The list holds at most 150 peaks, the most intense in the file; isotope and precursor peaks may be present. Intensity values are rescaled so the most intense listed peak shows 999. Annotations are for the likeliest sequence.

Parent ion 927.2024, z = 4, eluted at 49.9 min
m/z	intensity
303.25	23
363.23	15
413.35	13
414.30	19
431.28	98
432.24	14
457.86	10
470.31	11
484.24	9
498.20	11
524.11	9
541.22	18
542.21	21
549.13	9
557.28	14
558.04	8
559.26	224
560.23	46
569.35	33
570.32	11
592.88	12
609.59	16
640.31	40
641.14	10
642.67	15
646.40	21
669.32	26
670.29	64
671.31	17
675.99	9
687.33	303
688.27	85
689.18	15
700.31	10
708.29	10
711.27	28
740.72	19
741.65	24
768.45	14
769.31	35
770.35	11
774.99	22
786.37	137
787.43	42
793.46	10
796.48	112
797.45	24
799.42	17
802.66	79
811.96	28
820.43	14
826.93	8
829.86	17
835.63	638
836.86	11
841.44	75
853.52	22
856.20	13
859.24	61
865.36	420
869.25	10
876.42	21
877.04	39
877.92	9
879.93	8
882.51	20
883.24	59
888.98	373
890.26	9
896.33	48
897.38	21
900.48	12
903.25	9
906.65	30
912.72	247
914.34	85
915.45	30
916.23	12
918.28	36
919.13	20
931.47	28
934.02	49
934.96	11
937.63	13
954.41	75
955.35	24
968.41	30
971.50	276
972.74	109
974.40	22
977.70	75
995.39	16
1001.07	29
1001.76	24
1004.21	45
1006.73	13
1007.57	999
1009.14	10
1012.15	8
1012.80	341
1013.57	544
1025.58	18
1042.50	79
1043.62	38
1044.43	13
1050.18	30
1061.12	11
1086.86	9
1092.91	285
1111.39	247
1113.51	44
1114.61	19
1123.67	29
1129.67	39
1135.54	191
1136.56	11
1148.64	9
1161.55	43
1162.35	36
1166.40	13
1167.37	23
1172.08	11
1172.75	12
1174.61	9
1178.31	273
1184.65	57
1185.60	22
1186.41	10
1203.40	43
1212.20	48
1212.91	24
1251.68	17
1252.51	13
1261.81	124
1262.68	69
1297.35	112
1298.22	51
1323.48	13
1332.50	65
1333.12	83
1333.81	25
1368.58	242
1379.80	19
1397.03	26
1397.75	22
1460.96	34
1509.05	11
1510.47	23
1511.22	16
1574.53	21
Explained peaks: 303.25 is y2, 431.28 is y3, 687.33 is y5, 786.37 is y6, 914.34 is y7, 971.50 is y8, 1113.51 is y10, 1184.65 is y11, 841.44 is y16++, 646.40 is b6, 974.40 is b10, 934.02 is b19++, 1012.80 is b21++, 1161.55 is b24++, 1212.20 is b25++, 1261.81 is b26++, 1297.35 is b27++, 1333.12 is b28++, 1368.58 is b29++, 669.32 is y5-H2O, 670.29 is y5-NH3, 954.41 is y8-NH3, 559.26 is y4 or b5, 1111.39 is b23++ or y21-H2O++, 432.24 is y3 13C, 671.31 is y5-NH3 13C, 688.27 is y5 13C, 787.43 is y6 13C, 915.45 is y7 13C, 955.35 is y8-NH3 13C, 1114.61 is y10 13C, 1185.60 is y11 13C
Matches:
1. [TMT6plex]-GGTGGSPGSSSSSGSSREDSAPVTTVAAAGQVQQQQR (prob. 99%)
Molecular formula: C144[13C]4H246N49[15N]O61
Monoisotopic mass: 3704.7789 Da
Matched intensity: 32%
Backbone bonds with an ion: 15 of 36
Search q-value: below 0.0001
Organism: Mus musculus
Measured neutral mass: 3704.780 Da
Order not fixed by the main ion series: G1-S6, P7-S10, S11-D19, S20-A21, P22-T24, Q36-R37

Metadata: The sample analysed here came from Mus musculus. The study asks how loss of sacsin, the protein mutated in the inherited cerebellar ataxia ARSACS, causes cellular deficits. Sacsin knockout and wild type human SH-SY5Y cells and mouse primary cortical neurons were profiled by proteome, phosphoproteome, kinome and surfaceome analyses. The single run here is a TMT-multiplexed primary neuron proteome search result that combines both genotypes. The protein sample was treated with trypsin for digestion. The spectra were recorded with CID fragmentation. MS2 resolution: low (0.5 m/z tolerance).